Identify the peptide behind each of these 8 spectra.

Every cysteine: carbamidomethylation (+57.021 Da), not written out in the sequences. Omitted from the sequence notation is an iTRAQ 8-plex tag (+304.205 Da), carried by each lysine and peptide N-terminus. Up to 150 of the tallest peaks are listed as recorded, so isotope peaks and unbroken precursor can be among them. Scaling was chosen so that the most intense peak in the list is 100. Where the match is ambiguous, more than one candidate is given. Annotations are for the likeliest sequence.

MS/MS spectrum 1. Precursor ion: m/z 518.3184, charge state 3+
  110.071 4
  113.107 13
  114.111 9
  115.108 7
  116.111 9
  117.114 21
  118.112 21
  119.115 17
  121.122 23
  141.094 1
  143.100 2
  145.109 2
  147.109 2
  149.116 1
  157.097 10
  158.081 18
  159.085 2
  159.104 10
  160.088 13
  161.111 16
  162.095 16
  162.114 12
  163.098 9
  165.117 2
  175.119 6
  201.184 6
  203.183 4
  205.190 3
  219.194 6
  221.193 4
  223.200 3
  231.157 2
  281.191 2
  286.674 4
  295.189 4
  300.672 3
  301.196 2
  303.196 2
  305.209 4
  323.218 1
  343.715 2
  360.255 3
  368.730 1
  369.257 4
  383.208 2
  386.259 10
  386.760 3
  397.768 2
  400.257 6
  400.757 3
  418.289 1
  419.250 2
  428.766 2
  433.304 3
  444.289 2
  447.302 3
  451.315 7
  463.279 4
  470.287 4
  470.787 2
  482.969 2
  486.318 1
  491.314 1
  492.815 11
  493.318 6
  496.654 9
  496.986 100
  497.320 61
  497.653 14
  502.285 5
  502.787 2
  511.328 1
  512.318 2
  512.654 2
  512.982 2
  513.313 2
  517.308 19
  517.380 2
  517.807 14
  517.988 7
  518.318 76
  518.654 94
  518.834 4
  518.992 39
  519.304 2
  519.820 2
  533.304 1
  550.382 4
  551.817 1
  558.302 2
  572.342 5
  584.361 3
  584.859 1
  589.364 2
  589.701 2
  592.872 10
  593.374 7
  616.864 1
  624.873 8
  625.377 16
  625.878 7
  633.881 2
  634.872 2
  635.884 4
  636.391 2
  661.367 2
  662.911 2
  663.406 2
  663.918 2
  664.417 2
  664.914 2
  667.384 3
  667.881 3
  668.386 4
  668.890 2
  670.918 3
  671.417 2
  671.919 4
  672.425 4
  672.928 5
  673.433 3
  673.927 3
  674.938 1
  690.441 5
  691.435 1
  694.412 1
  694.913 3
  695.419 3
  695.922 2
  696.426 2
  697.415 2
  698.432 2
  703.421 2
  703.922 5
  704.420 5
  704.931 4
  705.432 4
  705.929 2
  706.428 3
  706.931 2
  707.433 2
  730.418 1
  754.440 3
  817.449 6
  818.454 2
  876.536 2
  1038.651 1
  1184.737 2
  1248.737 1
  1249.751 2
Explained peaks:
451.32 → y1
550.38 → y2
697.42 → y3
754.44 → y4
231.16 → b1++
589.36 → b2
295.19 → b2++
343.72 → b3++
400.26 → b4++
428.77 → b5++
502.29 → b6++
551.82 → b7++
433.30 → y1-H2O
690.44 → y4-CH4SO
572.34 → b2-NH3
286.67 → b2-NH3++
496.99 → p-CH4SO+++
512.32 → p-H2O+++
518.32 → p+++
305.21 → tag ion
113.11 → tag reporter
114.11 → tag reporter
115.11 → tag reporter
116.11 → tag reporter
117.11 → tag reporter
118.11 → tag reporter
119.12 → tag reporter
121.12 → tag reporter
400.76 → b4++ M+1
497.32 → p-CH4SO+++ M+1
497.65 → p-CH4SO+++ M+2
502.79 → b6++ M+1
512.65 → p-H2O+++ M+1
518.65 → p+++ M+1
518.99 → p+++ M+2
Proposed peptides:
1. RQPIGM[+15.9949]VK - probable, 90%
Formula: C54[13C]14H121N19[15N]2O17S
Monoisotopic mass: 1551.9380 Da
Error: -3.0 ppm
Backbone bonds with an ion: 7 of 7
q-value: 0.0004
Precursor neutral mass: 1551.933 Da

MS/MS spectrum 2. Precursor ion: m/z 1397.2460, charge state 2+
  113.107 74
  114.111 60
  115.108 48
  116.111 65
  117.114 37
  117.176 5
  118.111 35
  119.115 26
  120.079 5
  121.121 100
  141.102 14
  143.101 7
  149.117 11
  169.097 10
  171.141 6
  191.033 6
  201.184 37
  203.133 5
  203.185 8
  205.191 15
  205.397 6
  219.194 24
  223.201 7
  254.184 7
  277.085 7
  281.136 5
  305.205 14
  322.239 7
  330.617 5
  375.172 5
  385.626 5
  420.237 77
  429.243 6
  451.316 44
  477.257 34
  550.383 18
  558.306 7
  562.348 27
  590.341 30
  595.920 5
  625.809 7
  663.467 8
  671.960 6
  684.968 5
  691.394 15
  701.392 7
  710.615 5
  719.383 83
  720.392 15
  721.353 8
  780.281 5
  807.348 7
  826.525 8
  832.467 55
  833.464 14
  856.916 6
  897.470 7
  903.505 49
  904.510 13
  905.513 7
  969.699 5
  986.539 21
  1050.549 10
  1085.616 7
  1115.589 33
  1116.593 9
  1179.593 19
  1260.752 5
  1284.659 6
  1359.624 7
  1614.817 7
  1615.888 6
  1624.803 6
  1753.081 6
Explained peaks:
451.32 → y1
550.38 → y2
663.47 → y3
826.53 → y4
1085.62 → y7
420.24 → b1
477.26 → b2
590.34 → b3
719.38 → b4
832.47 → b5
903.51 → b6
986.54 → b7-CH4SO
1115.59 → b8-CH4SO
562.35 → a3
141.10 → int PA-CO
169.10 → int PA
277.09 → int M[+15.9949]E
113.11 → tag reporter
114.11 → tag reporter
115.11 → tag reporter
116.11 → tag reporter
117.11 → tag reporter
118.11 → tag reporter
119.12 → tag reporter
121.12 → tag reporter
720.39 → b4 M+1
833.46 → b5 M+1
904.51 → b6 M+1
905.51 → b6 M+2
1116.59 → b8-CH4SO M+1
Proposed peptides:
1. DGLELAM[+15.9949]EPAIFTGSDYLVK - confident, 99%
Formula: C112[13C]14H201N27[15N]2O39S
Monoisotopic mass: 2792.4768 Da
Error: +0.2 ppm
Backbone bonds with an ion: 11 of 19
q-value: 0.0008
Precursor neutral mass: 2792.477 Da

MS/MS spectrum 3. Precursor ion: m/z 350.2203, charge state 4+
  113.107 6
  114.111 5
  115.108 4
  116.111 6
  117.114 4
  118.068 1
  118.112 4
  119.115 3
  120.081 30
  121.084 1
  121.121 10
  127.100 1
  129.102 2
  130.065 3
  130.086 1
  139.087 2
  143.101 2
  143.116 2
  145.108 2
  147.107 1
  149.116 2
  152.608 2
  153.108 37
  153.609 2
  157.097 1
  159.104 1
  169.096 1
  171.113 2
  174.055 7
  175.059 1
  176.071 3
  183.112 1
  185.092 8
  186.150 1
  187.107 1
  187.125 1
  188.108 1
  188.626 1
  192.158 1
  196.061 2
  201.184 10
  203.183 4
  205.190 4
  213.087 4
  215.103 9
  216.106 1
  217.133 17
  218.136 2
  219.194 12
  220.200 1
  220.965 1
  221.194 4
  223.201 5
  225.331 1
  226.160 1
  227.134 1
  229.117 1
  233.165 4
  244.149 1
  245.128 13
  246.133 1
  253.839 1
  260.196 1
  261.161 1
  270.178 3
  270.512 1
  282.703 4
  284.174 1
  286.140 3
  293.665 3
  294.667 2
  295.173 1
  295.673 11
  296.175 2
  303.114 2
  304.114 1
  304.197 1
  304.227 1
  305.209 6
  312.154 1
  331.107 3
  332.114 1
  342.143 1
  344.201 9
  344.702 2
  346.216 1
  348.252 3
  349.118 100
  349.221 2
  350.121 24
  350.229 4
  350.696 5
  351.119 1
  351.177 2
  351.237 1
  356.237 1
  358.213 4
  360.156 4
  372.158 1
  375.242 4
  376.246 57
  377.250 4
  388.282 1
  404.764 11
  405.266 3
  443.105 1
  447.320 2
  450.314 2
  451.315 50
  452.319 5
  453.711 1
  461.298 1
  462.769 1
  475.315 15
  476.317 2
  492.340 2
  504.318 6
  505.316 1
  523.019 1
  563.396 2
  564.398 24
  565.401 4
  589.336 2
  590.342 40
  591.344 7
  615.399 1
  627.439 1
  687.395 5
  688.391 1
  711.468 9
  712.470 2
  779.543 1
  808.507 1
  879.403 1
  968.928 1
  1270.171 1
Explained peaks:
451.32 → y1
226.16 → y1++
564.40 → y2
282.70 → y2++
711.47 → y3
356.24 → y3++
404.76 → y4++
376.25 → b1
475.32 → b2
590.34 → b3
687.40 → b4
348.25 → a1
447.32 → a2
185.09 → int DP-CO
187.11 → int VD-CO
213.09 → int DP
215.10 → int VD
217.13 → int PF-CO
245.13 → int PF
312.15 → int VDP
358.21 → int PFL
360.16 → int DPF
305.21 → tag ion
113.11 → tag reporter
114.11 → tag reporter
115.11 → tag reporter
116.11 → tag reporter
117.11 → tag reporter
118.11 → tag reporter
119.12 → tag reporter
121.12 → tag reporter
216.11 → int VD M+1
218.14 → int PF-CO M+1
246.13 → int PF M+1
377.25 → b1 M+1
405.27 → y4++ M+1
452.32 → y1 M+1
476.32 → b2 M+1
565.40 → y2 M+1
591.34 → b3 M+1
712.47 → y3 M+1
Proposed peptides:
1. AVDPFLK - confident, 99%
Formula: C52[13C]14H108N14[15N]2O16
Monoisotopic mass: 1396.8540 Da
Error: -1.3 ppm
Backbone bonds with an ion: 6 of 6
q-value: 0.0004
Precursor neutral mass: 1396.852 Da

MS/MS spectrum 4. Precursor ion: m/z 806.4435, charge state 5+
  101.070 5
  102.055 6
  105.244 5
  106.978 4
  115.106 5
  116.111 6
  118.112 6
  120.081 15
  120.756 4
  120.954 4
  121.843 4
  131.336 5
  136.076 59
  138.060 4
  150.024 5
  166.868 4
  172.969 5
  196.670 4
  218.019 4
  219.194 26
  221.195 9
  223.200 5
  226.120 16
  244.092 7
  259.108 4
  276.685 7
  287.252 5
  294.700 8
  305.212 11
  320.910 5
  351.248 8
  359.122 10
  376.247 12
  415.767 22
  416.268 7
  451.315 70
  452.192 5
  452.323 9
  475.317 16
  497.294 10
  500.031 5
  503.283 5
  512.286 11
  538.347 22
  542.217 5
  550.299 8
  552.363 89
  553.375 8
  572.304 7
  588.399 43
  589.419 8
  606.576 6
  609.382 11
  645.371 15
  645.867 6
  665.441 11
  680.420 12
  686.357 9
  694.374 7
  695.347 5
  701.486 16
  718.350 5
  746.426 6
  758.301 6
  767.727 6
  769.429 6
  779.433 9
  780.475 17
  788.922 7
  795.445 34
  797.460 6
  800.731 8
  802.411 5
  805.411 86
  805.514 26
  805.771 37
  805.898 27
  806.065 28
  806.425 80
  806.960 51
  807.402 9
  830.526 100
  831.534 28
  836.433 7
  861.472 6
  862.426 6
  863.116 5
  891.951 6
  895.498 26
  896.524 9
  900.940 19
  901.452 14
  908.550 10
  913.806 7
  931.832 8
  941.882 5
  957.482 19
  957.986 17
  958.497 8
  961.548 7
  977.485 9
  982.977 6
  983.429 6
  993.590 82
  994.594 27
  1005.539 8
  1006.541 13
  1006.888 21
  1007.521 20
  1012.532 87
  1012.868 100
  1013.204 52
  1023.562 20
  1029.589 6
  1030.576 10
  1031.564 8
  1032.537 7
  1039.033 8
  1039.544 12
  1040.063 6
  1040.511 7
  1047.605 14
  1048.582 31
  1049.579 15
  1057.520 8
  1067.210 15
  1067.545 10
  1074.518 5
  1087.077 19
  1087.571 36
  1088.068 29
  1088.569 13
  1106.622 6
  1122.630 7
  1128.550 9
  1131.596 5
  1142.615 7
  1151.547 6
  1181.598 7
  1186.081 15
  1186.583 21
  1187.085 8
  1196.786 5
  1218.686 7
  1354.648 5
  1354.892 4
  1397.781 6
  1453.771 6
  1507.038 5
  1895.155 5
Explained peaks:
451.32 → y1
552.36 → y2
276.69 → y2++
665.44 → y3
780.48 → y4
895.50 → y5
1023.56 → y6
512.29 → y6++
1122.63 → y7
913.81 → y19+++
1012.53 → y22+++
376.25 → b1
475.32 → b2
588.40 → b3
701.49 → b4
830.53 → b5
993.59 → b6
1218.69 → b8
1453.77 → b21++
1005.54 → y6-H2O
1006.54 → y6-NH3
503.28 → y6-H2O++
226.12 → int PQ
244.09 → int QD
101.07 → imm Q
102.06 → imm E
136.08 → imm Y
305.21 → tag ion
115.11 → tag reporter
116.11 → tag reporter
118.11 → tag reporter
831.53 → b5 M+1
994.59 → b6 M+1
1012.87 → y22+++ M+1
1013.20 → y22+++ M+2
Proposed peptides:
1. AVLLEYPQAGQQDVDKGGWELVQDDLTK - confident, 99%
Formula: C159[13C]21H287N44[15N]3O56
Monoisotopic mass: 4027.1670 Da
Error: +3.5 ppm
Backbone bonds with an ion: 15 of 27
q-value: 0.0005
Precursor neutral mass: 4027.181 Da

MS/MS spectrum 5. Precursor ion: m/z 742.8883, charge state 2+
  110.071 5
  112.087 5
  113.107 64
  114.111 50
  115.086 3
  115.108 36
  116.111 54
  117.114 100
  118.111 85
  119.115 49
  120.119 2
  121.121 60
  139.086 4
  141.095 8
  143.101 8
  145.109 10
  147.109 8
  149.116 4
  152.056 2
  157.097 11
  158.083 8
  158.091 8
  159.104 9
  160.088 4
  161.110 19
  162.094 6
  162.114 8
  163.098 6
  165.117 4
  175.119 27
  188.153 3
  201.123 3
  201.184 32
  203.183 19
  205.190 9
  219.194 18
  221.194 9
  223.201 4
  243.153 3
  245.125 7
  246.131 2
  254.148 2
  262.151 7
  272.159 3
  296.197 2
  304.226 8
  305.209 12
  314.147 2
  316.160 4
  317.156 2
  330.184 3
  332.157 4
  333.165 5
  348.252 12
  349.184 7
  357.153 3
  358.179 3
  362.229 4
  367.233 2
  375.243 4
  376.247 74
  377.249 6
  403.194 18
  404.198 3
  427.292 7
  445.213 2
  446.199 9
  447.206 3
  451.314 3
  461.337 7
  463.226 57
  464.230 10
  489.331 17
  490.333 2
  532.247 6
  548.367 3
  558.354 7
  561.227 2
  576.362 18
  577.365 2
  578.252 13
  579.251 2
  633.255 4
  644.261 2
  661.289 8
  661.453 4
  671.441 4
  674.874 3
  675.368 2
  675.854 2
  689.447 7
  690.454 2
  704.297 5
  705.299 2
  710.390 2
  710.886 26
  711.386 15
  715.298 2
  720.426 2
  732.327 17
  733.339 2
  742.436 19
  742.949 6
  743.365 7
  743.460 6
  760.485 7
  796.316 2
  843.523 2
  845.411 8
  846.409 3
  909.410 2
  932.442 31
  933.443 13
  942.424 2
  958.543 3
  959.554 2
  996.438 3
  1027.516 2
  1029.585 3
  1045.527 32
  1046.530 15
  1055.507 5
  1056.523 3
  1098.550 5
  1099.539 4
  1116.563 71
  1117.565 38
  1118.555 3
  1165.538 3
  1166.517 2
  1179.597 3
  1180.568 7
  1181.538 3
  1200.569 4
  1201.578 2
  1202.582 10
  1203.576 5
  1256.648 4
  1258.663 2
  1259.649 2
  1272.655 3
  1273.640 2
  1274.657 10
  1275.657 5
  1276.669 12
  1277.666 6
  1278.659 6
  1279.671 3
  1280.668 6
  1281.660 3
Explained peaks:
175.12 → y1
262.15 → y2
349.18 → y3
463.23 → y4
578.25 → y5
796.32 → y7
909.41 → y8
996.44 → y9
376.25 → b1
489.33 → b2
576.36 → b3
689.45 → b4
760.49 → b5
158.09 → y1-NH3
245.13 → y2-NH3
332.16 → y3-NH3
445.21 → y4-H2O
446.20 → y4-NH3
561.23 → y5-NH3
661.29 → y6-CH4SO
732.33 → y7-CH4SO
845.41 → y8-CH4SO
932.44 → y9-CH4SO
1045.53 → y10-CH4SO
558.35 → b3-H2O
671.44 → b4-H2O
843.52 → b6-CH4SO
958.54 → b7-CH4SO
348.25 → a1
461.34 → a2
548.37 → a3
661.45 → a4
710.89 → p-CH4SO++
254.15 → int SLA-H2O
272.16 → int SLA
112.09 → imm R-NH3
305.21 → tag ion
113.11 → tag reporter
114.11 → tag reporter
115.11 → tag reporter
116.11 → tag reporter
117.11 → tag reporter
118.11 → tag reporter
119.12 → tag reporter
120.12 → tag reporter
121.12 → tag reporter
246.13 → y2-NH3 M+1
377.25 → b1 M+1
447.21 → y4-NH3 M+1
464.23 → y4 M+1
490.33 → b2 M+1
577.37 → b3 M+1
579.25 → y5 M+1
690.45 → b4 M+1
711.39 → p-CH4SO++ M+1
846.41 → y8-CH4SO M+1
933.44 → y9-CH4SO M+1
959.55 → b7-CH4SO M+1
1046.53 → y10-CH4SO M+1
Proposed peptides:
1. AISLAM[+15.9949]DNSSR - confident, 99%
Formula: C53[13C]7H105N18[15N]O22S
Monoisotopic mass: 1483.7607 Da
Error: +0.9 ppm
Backbone bonds with an ion: 10 of 10
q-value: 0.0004
Precursor neutral mass: 1483.762 Da

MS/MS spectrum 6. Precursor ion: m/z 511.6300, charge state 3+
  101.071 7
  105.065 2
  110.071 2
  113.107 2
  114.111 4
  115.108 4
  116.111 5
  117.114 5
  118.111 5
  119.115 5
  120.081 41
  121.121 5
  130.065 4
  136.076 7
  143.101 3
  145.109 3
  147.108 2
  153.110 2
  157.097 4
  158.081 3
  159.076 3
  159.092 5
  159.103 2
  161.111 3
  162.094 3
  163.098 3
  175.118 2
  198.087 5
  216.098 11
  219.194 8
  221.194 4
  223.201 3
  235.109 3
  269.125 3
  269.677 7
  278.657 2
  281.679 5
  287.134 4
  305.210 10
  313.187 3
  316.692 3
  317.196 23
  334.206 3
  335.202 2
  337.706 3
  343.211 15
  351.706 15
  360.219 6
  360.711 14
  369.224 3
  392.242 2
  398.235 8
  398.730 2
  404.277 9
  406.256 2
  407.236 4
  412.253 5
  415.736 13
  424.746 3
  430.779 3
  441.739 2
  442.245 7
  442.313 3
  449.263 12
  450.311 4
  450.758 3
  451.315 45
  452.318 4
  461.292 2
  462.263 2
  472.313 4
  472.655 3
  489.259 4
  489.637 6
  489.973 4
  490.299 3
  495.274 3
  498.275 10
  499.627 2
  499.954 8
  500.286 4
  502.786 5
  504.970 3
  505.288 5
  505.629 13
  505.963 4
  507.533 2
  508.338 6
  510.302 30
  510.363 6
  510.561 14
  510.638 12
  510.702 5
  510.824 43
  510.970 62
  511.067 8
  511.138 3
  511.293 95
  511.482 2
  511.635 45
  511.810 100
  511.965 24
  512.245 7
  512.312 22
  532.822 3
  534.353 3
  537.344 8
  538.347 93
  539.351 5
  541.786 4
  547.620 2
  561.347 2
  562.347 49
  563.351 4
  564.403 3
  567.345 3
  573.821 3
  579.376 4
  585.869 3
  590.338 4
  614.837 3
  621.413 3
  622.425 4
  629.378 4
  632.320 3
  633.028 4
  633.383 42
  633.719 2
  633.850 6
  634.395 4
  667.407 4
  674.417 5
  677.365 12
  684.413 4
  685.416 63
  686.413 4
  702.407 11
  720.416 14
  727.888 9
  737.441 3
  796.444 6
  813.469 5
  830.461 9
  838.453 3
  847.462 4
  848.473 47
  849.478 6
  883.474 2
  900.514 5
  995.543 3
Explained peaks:
451.32 → y1
538.35 → y2
269.68 → y2++
685.42 → y3
343.21 → y3++
813.47 → y4
407.24 → y4++
450.76 → y5++
392.24 → b1
449.26 → b2
562.35 → b3
633.38 → b4
720.42 → b5
848.47 → b6
995.54 → b7
667.41 → y3-H2O
334.21 → y3-H2O++
796.44 → y4-NH3
398.24 → y4-H2O++
398.73 → y4-NH3++
883.47 → y5-NH3
442.25 → y5-NH3++
702.41 → b5-H2O
830.46 → b6-H2O
534.35 → a3
505.63 → p-H2O+++
511.64 → p+++
159.08 → int AS
198.09 → int SQ-H2O
216.10 → int SQ
269.13 → int ASQ-H2O
287.13 → int ASQ
101.07 → imm Q
305.21 → tag ion
113.11 → tag reporter
114.11 → tag reporter
115.11 → tag reporter
116.11 → tag reporter
117.11 → tag reporter
118.11 → tag reporter
119.12 → tag reporter
121.12 → tag reporter
452.32 → y1 M+1
505.96 → p-H2O+++ M+1
511.97 → p+++ M+1
539.35 → y2 M+1
563.35 → b3 M+1
686.41 → y3 M+1
849.48 → b6 M+1
Proposed peptides:
1. SGIASQFSK - confident, 99%
Formula: C54[13C]14H113N17[15N]2O20
Monoisotopic mass: 1531.8820 Da
Error: -9.0 ppm
Backbone bonds with an ion: 8 of 8
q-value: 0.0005
Precursor neutral mass: 1531.868 Da

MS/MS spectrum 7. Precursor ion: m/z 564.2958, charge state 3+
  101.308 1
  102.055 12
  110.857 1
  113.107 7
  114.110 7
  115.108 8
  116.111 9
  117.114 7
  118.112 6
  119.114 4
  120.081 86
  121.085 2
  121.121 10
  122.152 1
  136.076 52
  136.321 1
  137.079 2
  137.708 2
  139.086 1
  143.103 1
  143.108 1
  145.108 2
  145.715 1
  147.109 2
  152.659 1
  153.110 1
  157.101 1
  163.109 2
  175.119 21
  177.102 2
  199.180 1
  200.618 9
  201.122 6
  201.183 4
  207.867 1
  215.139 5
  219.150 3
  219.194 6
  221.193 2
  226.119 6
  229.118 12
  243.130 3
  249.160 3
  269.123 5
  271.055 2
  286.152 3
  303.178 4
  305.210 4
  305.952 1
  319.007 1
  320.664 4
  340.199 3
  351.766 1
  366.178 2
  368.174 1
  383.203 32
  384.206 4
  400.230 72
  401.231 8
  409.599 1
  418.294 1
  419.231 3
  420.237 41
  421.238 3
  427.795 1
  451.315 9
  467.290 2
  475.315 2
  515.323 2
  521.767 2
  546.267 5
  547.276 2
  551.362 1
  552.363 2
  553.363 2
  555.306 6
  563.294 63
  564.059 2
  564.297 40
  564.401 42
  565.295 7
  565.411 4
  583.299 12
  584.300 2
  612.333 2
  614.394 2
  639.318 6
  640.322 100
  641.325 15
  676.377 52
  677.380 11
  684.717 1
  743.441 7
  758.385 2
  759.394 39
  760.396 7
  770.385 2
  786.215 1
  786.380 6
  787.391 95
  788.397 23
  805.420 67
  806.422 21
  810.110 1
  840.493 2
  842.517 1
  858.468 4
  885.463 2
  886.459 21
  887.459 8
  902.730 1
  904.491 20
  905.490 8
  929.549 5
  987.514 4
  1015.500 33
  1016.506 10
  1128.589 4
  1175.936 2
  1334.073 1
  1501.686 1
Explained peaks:
175.12 → y1
303.18 → y2
400.23 → y3
200.62 → y3++
676.38 → y5
805.42 → y6
904.49 → y7
420.24 → b1
583.30 → b2
640.32 → b3
787.39 → b4
886.46 → b5
1015.50 → b6
1128.59 → b7
286.15 → y2-NH3
383.20 → y3-NH3
546.27 → y4-NH3
555.31 → a2
612.33 → a3
759.39 → a4
858.47 → a5
987.51 → a6
564.30 → p+++
201.12 → int VE-CO
226.12 → int PQ
229.12 → int VE
102.06 → imm E
136.08 → imm Y
305.21 → tag ion
113.11 → tag reporter
114.11 → tag reporter
115.11 → tag reporter
116.11 → tag reporter
117.11 → tag reporter
118.11 → tag reporter
119.11 → tag reporter
121.12 → tag reporter
137.08 → imm Y M+1
384.21 → y3-NH3 M+1
401.23 → y3 M+1
421.24 → b1 M+1
584.30 → b2 M+1
641.33 → b3 M+1
677.38 → y5 M+1
760.40 → a4 M+1
788.40 → b4 M+1
806.42 → y6 M+1
887.46 → b5 M+1
905.49 → y7 M+1
1016.51 → b6 M+1
Proposed peptides:
1. DYGFVELYPQR - confident, 99%
Formula: C72[13C]7H115N18[15N]O22
Monoisotopic mass: 1689.8669 Da
Error: -0.8 ppm
Backbone bonds with an ion: 10 of 10
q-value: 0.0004
Precursor neutral mass: 1689.866 Da

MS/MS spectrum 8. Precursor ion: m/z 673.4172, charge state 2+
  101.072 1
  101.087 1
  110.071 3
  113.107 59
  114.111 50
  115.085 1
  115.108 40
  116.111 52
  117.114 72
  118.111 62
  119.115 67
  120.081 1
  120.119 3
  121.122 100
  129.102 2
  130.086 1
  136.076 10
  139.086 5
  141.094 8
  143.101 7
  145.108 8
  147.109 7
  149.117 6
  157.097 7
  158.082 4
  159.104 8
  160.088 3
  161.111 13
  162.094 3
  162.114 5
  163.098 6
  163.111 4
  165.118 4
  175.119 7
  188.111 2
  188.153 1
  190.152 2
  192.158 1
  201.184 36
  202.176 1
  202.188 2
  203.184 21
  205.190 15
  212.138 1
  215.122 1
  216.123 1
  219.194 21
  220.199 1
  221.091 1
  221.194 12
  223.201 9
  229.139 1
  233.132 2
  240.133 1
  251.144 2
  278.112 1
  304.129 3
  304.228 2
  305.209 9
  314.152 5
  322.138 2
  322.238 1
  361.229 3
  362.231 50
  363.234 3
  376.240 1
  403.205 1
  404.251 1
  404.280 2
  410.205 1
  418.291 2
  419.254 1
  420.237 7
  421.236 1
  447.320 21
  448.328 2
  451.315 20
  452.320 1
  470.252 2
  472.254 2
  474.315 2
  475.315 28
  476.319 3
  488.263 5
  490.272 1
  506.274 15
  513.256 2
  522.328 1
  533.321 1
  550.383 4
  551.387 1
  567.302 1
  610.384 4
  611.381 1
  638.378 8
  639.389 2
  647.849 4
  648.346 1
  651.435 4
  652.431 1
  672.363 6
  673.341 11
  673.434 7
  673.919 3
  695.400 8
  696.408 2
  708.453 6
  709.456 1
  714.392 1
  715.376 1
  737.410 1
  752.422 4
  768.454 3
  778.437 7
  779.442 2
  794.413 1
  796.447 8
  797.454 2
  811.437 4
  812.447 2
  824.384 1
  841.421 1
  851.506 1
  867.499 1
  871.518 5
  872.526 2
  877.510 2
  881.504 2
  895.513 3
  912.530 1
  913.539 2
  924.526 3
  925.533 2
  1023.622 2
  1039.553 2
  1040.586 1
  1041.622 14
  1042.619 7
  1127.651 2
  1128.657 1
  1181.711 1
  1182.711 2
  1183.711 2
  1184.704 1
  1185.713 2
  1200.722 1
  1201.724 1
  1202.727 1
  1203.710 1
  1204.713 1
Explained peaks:
451.32 → y1
550.38 → y2
651.44 → y3
708.45 → y4
871.52 → y5
362.23 → b1
475.32 → b2
638.38 → b3
695.40 → b4
796.45 → b5
895.51 → b6
778.44 → b5-H2O
877.51 → b6-H2O
447.32 → a2
610.38 → a3
768.45 → a5
304.13 → int YGT-H2O
322.14 → int YGT
136.08 → imm Y
305.21 → tag ion
113.11 → tag reporter
114.11 → tag reporter
115.11 → tag reporter
116.11 → tag reporter
117.11 → tag reporter
118.11 → tag reporter
119.12 → tag reporter
120.12 → tag reporter
121.12 → tag reporter
363.23 → b1 M+1
452.32 → y1 M+1
476.32 → b2 M+1
551.39 → y2 M+1
696.41 → b4 M+1
709.46 → y4 M+1
779.44 → b5-H2O M+1
797.45 → b5 M+1
872.53 → y5 M+1
Proposed peptides:
1. GIYGTVK - confident, 99%
Formula: C48[13C]14H104N14[15N]2O16
Monoisotopic mass: 1344.8227 Da
Error: -2.1 ppm
Backbone bonds with an ion: 6 of 6
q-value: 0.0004
Precursor neutral mass: 1344.820 Da

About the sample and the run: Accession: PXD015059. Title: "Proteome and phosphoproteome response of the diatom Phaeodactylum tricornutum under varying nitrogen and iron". Species of origin: Phaeodactylum tricornutum. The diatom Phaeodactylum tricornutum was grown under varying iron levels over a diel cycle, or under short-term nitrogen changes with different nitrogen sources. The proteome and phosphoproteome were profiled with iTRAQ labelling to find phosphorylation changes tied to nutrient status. Cleavage enzyme: trypsin. Acquisition instrument: LTQ Orbitrap Velos.